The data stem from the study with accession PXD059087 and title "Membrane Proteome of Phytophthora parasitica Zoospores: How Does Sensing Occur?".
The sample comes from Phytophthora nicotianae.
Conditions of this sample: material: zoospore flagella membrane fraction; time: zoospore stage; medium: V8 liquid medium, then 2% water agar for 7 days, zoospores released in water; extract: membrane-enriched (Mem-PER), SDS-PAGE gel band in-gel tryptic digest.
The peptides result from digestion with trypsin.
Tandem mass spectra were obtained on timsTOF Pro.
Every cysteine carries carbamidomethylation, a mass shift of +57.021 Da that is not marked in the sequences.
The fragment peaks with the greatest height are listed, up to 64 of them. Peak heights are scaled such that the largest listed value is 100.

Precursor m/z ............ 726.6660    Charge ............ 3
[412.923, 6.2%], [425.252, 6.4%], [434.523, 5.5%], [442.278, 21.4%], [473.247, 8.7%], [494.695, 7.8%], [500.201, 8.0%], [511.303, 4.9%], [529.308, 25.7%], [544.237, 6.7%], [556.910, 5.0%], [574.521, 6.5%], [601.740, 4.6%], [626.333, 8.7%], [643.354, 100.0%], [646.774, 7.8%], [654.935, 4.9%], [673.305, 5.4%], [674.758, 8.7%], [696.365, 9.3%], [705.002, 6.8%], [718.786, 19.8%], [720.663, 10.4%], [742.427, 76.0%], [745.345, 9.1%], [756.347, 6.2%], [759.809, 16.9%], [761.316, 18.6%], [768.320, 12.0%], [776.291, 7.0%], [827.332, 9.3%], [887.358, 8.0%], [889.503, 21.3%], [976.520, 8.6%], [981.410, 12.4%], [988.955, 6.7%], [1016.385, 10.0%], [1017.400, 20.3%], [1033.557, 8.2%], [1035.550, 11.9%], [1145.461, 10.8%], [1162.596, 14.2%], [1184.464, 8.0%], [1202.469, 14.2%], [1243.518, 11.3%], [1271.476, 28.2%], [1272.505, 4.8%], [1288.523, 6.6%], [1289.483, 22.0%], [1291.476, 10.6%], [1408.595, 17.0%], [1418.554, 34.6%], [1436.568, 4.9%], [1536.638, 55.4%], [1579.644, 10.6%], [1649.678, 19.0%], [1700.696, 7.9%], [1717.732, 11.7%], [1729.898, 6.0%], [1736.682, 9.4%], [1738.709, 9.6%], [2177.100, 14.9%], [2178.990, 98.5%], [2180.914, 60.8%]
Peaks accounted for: [(425.25, "y4-NH3+"), (442.28, "y4+"), (511.30, "y5-H2O+"), (529.31, "y5+"), (544.24, "b5+"), (601.74, "b11++"), (626.33, "y6-NH3+"), (643.35, "y6+"), (718.79, "b13++"), (720.66, "precursor-H2O+++"), (742.43, "y7+"), (759.81, "b14-NH3++"), (768.32, "b14++"), (887.36, "b8+"), (889.50, "y8+"), (976.52, "y9+"), (981.41, "y18-NH3++"), (1016.39, "b9+"), (1033.56, "y10+"), (1145.46, "b10+"), (1162.60, "y11+"), (1184.46, "b11-H2O+"), (1202.47, "b11+"), (1271.48, "b12-H2O+"), (1289.48, "b12+"), (1418.55, "b13-H2O+"), (1436.57, "b13+"), (1649.68, "b15+"), (1736.68, "b16+")]
Peptide call: AKNDDPDMEEGSFVNSPAVR
Estimated probability: 99%
Chemical formula: C90H140N26O35S
Bond coverage: 10 of 19
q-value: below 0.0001
Organism: Phytophthora nicotianae
Precursor neutral mass: 2176.976 Da